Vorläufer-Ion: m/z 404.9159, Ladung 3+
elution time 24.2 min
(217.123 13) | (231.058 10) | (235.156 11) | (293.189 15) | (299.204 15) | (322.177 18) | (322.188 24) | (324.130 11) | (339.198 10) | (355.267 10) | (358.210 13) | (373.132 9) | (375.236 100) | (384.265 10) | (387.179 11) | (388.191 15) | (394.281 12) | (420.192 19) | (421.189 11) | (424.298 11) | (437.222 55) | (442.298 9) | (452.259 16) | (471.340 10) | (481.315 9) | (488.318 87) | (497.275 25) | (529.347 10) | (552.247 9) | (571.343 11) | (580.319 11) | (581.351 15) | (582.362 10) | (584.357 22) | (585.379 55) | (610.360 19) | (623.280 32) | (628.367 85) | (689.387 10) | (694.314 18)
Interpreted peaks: y3+ +VTR at 375.236; y4+ +I at 488.318; y5+ +P at 585.379; y5++ at 293.189; b3+ +KLL at 355.267; b4+ +S at 442.298; b5+ +E at 571.343; b6+ +G at 628.367; y3-NH3+ at 358.210; b4-H2O+ at 424.298; b6-H2O+ at 610.360
Leading candidate: KLLSEGPIVTR
How sure: confident
Other candidates: nothing close
Molecular formula: C54H97N15O16 | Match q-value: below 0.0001 | Source protein: DUF2059 domain-containing protein (BruAb1_1016, Q57DB8)

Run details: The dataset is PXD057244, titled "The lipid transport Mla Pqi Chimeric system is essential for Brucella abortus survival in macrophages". Biological source: Brucella abortus. The study characterises Mpc, a lipid transport complex with homology to the Mla and Pqi systems, in Brucella abortus, looking at its roles in envelope stress tolerance, macrophage survival and outer membrane vesicle lipid composition. This proteomics dataset is a Strep-tag pull-down of MpcA from a strain carrying chromosomal MpcA-StrepTag, used to identify its interaction partners. Protease used: trypsin. Note that the instrument was timsTOF Pro.